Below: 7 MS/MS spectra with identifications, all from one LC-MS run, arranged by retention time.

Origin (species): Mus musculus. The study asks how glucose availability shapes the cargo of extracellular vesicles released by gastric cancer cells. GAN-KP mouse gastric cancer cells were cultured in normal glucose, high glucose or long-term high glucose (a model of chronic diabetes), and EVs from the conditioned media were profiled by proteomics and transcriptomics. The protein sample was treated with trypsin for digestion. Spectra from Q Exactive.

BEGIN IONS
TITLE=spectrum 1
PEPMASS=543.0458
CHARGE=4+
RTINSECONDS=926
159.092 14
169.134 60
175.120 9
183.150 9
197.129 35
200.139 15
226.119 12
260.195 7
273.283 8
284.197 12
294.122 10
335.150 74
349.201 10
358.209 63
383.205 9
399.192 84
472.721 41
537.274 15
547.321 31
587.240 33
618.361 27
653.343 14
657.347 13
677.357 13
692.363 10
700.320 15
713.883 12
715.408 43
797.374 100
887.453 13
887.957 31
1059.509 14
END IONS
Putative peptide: AKPVWYAGRDPAAAPATGNKK
Confidence: strong, 90%
Labelled peaks: 358.209 y7^2; 715.408 y7; 547.321 y5; 618.361 y6; 200.139 b2; 159.092 immonium W; 657.347 y19^3; 887.453 y17^2; 692.363 b13^2; 349.201 y7-18^2

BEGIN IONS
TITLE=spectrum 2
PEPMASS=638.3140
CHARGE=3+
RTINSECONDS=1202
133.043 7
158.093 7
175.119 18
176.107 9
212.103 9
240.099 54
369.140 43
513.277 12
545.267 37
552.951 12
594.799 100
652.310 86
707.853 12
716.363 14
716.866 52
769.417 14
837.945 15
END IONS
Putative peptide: (pyro)-QQELKDVGNRDQMAAAR
Confidence: strong, 90%
Labelled peaks: 594.799 y11^2; 652.310 y12^2; 240.099 b2; 369.140 b3; 545.267 y10^2; 175.119 y1; 716.363 y13^2; 707.853 y13-17^2; 212.103 a2; 158.093 y1-17

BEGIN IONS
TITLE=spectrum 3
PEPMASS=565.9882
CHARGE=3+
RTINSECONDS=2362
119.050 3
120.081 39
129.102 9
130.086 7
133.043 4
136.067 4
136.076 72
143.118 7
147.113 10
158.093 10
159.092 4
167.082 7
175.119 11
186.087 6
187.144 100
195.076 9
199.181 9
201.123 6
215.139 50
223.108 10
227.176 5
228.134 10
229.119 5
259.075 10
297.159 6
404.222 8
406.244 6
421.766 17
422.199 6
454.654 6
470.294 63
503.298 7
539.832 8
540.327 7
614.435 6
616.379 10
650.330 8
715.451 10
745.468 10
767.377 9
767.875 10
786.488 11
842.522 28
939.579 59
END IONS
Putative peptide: TLINAEDPPMIVVRK
Confidence: strong, 90%
Labelled peaks: 187.144 a2; 470.294 y8^2; 939.579 y8; 215.139 b2; 842.522 y7; 421.766 y7^2; 147.113 y1; 745.468 y6; 158.093 int(NA-28); 228.134 int(IN); 129.102 y1-18; 199.181 int(LI-28); 130.086 y1-17; 614.435 y5; 186.087 int(NA); 227.176 int(LI)

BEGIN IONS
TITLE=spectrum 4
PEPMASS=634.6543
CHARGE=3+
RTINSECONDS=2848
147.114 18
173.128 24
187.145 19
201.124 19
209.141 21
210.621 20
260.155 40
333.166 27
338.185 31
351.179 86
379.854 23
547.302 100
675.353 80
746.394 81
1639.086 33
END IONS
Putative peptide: HVNPVQALSEFKAM(ox)DSI
Confidence: strong, 90%
Labelled peaks: 547.302 b5; 351.179 b3; 746.394 b7; 675.353 b6; 338.185 b6^2; 333.166 b3-18; 209.141 a2; 201.124 y2-18

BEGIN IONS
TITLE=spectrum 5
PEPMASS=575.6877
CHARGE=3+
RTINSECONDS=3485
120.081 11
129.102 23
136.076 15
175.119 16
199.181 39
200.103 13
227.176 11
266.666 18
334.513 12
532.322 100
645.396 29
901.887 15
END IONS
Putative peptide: LLQAIAKDNIIPFLR
Confidence: strong, 90%
Labelled peaks: 532.322 y4; 199.181 a2; 645.396 y5; 266.666 y4^2; 175.119 y1; 200.103 int(QA); 120.081 immonium F; 227.176 b2

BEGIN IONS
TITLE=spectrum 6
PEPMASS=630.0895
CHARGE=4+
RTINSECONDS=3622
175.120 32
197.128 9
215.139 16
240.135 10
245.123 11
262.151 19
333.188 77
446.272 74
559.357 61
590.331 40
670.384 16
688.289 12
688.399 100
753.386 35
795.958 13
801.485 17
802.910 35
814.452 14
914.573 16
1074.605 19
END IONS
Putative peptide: EIKDAISGVGTDEKC(cam)LIEILASR
Confidence: very strong, 99%
Labelled peaks: 688.399 y6; 333.188 y3; 446.272 y4; 559.357 y5; 802.910 y14^2; 175.120 y1; 1074.605 y9; 262.151 y2; 801.485 y7; 670.384 b6; 914.573 y8; 215.139 a2; 245.123 y2-17

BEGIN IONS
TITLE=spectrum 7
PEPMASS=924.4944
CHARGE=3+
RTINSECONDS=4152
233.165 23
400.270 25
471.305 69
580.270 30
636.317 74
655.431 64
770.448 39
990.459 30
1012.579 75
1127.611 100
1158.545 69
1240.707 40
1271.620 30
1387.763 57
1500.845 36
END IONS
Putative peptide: AFEEAEKNAPAIIFIDELDAIAPKR
Confidence: strong, 90%
Labelled peaks: 1127.611 y10; 1012.579 y9; 636.317 b12^2; 1158.545 b11; 471.305 y4; 655.431 y6; 1387.763 y12; 1240.707 y11; 770.448 y7; 1500.845 y13; 1271.620 b12; 990.459 b9; 400.270 y3